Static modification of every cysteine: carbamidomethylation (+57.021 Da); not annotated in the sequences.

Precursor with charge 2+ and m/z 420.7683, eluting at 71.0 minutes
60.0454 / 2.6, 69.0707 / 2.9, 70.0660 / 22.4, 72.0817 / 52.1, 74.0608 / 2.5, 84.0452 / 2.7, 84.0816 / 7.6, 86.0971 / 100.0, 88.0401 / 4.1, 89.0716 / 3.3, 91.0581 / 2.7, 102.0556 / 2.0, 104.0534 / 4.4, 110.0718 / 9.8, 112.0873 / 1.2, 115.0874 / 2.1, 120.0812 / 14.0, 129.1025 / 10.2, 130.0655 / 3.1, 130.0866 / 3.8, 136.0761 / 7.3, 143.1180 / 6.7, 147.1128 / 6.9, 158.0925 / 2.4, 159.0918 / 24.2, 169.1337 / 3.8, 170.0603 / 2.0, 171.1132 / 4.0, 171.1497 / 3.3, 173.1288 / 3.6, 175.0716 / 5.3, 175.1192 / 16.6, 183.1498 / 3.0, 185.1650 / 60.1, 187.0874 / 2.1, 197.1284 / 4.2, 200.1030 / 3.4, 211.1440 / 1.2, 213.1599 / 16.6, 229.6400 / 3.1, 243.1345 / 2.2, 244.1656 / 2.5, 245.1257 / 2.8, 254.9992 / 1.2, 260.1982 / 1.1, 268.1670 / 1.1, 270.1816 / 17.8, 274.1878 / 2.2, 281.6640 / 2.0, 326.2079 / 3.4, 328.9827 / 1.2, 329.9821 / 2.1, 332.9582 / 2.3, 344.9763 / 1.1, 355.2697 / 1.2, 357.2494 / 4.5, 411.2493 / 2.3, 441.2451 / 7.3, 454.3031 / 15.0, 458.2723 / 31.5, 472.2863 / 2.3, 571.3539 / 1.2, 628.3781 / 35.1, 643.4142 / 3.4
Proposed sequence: VIGLPVSR (confidence 90%)
Calculated monoisotopic mass: 839.5229 Da; Error: -1.0 ppm; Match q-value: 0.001; Protein: D-ribulose kinase (LOC100779892, K7LP67); Position in protein: 444-451; Residues the ladder does not order: V1-I2, P5-S7
Peak labels:
60.0454 / 2.6 [Imm-S], 69.0707 / 2.9 [none], 70.0660 / 22.4 [Imm-P], 72.0817 / 52.1 [Imm-V], 74.0608 / 2.5 [none], 84.0452 / 2.7 [none], 84.0816 / 7.6 [none], 86.0971 / 100.0 [Imm-L/I], 88.0401 / 4.1 [none], 89.0716 / 3.3 [none], 91.0581 / 2.7 [none], 102.0556 / 2.0 [none], 104.0534 / 4.4 [none], 110.0718 / 9.8 [none], 112.0873 / 1.2 [Imm-R-NH3], 115.0874 / 2.1 [none], 120.0812 / 14.0 [none], 129.1025 / 10.2 [none], 130.0655 / 3.1 [none], 130.0866 / 3.8 [none], 136.0761 / 7.3 [none], 143.1180 / 6.7 [internal IG-CO], 147.1128 / 6.9 [none], 158.0925 / 2.4 [y1-NH3], 159.0918 / 24.2 [none], 169.1337 / 3.8 [internal PV-CO], 170.0603 / 2.0 [none], 171.1132 / 4.0 [internal IG], 171.1497 / 3.3 [none], 173.1288 / 3.6 [none], 175.0716 / 5.3 [none], 175.1192 / 16.6 [y1], 183.1498 / 3.0 [internal LP-CO], 185.1650 / 60.1 [a2], 187.0874 / 2.1 [none], 197.1284 / 4.2 [internal PV], 200.1030 / 3.4 [none], 211.1440 / 1.2 [internal LP], 213.1599 / 16.6 [b2], 229.6400 / 3.1 [y4 2+], 243.1345 / 2.2 [none], 244.1656 / 2.5 [none], 245.1257 / 2.8 [y2-NH3], 254.9992 / 1.2 [none], 260.1982 / 1.1 [none], 268.1670 / 1.1 [internal GLP], 270.1816 / 17.8 [b3], 274.1878 / 2.2 [none], 281.6640 / 2.0 [none], 326.2079 / 3.4 [none], 328.9827 / 1.2 [none], 329.9821 / 2.1 [none], 332.9582 / 2.3 [none], 344.9763 / 1.1 [none], 355.2697 / 1.2 [none], 357.2494 / 4.5 [none], 411.2493 / 2.3 [none], 441.2451 / 7.3 [y4-NH3], 454.3031 / 15.0 [none], 458.2723 / 31.5 [y4], 472.2863 / 2.3 [none], 571.3539 / 1.2 [y5], 628.3781 / 35.1 [y6], 643.4142 / 3.4 [none]

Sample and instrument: Sample: Glycine max. Sample conditions: material: leaf; setting: growth chamber, vermiculite; time: 28 days after planting. The protease here was trypsin. Instrument = Q Exactive HF.